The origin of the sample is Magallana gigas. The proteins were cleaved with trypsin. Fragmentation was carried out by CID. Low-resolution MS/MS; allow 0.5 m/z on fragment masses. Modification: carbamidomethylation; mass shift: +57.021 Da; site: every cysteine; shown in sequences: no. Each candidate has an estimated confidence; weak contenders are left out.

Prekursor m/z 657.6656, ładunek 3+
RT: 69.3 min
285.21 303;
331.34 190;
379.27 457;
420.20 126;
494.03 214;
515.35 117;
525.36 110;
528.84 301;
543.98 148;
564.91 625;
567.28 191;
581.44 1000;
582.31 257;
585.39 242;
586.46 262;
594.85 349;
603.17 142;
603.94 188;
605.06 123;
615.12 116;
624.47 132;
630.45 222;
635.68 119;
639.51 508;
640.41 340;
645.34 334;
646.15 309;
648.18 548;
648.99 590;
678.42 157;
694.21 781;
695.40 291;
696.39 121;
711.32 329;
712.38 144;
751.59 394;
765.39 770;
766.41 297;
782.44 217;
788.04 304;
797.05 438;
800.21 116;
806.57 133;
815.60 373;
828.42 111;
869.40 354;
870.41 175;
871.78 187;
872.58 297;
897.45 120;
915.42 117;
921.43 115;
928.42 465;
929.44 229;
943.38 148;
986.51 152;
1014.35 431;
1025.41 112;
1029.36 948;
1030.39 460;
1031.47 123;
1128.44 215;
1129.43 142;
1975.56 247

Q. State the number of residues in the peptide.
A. Residue count: 17.

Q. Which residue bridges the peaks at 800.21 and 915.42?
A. Gap of 115.21 observed, consistent with residue mass 115.03 for aspartate (D).

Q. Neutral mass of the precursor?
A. The m/z less the proton mass (1.00728), all multiplied by 3, is 1969.975 Da.

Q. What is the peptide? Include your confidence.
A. EVIKDTNDKYAISDFGR
How sure: very strong, 99%

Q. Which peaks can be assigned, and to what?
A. 379.27 y3 | 494.03 y4 | 581.44 y5 | 765.39 y7 | 928.42 y8 | 528.84 y9(2+) | 586.46 y10(2+) | 751.59 y13(2+) | 815.60 y14(2+) | 543.98 y14(3+) | 871.78 y15(2+) | 921.43 y16(2+) | 585.39 b5 | 800.21 b7 | 915.42 b8 | 603.94 b10(2+) | 639.51 b11(2+) | 797.05 b14(2+) | 806.57 y14-H2O(2+) | 567.28 b5-H2O | 782.44 b7-H2O | 897.45 b8-H2O | 594.85 b10-H2O(2+) | 630.45 b11-H2O(2+) | 788.04 b14-H2O(2+) | 694.21 y6 or y12(2+) | 582.31 y5 M+1 | 766.41 y7 M+1 | 929.44 y8 M+1